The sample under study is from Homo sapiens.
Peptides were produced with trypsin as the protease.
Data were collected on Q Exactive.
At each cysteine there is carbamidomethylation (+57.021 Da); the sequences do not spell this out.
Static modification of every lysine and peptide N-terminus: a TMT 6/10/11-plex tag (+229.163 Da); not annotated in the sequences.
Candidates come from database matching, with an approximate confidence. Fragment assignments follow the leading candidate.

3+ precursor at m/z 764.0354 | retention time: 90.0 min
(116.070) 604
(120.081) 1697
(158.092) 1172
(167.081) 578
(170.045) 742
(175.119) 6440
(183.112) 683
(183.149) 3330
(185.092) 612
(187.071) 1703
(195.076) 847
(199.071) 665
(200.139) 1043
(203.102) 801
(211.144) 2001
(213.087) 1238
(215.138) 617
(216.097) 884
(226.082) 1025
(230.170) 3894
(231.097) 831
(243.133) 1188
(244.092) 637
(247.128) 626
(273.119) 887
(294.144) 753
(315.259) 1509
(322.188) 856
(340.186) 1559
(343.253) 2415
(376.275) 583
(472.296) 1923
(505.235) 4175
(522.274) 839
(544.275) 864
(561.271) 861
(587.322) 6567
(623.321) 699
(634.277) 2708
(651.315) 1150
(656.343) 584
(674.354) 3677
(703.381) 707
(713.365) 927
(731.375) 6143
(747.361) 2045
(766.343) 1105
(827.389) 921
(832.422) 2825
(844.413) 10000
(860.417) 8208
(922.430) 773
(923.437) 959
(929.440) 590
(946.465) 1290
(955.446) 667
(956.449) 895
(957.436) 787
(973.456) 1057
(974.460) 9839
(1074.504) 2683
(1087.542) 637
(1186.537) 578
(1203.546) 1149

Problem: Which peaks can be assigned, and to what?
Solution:
ion	m/z
y1	175.119
y4	505.235
y5	634.277
y6	747.361
y7	844.413
y8	973.456
y9	1074.504
y10	1203.546
b1	343.253
b2	472.296
b3	587.322
b4	674.354
b5	731.375
b6	860.417
b7	974.460
b8	1087.542
y1-17	158.092
y2-17	273.119
y7-17	827.389
y8-18	955.446
b4-18	656.343
b5-18	713.365
b7-18	956.449
b7-17	957.436
a1	315.259
a5	703.381
a6	832.422
a7	946.465
int(PL-28)	183.149
int(GE)	187.071
int(ET-28)	203.102
int(PL)	211.144
int(ET-18)	213.087
int(LE-28)	215.138
int(SQ)	216.097
int(EN-18)	226.082
int(ET)	231.097
int(LE)	243.133
int(EN)	244.092
int(EPL)	340.186
intact tag	230.170

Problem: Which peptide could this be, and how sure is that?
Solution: IEDSGENLETEPLESQDR
Confidence in the match: very strong, 99%